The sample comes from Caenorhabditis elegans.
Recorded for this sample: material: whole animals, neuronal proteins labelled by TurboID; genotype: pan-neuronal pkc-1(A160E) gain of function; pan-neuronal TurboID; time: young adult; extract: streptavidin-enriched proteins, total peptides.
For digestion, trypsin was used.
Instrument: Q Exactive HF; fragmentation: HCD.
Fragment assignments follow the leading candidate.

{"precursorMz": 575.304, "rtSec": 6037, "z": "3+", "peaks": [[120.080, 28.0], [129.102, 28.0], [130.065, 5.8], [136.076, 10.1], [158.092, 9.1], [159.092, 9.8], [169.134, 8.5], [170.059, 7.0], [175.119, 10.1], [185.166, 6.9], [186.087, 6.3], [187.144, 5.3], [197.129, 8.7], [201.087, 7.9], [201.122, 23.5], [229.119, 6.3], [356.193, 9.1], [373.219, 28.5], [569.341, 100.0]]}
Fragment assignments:
- a2, 158.092
- int. VP-CO, 169.134
- y1, 175.119
- b2, 186.087
- int. VP, 197.129
- int. DL-CO, 201.122
- int. DL, 229.119
- y3-NH3, 356.193
- y3, 373.219
- y5, 569.341
Possible sequences:
1) NANQLGDLTEVPVPTR [probable]
Formula: C73H122N22O26
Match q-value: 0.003
Order not shown by the fragments: N1-A2, N3-V11, P12-V13, P14-T15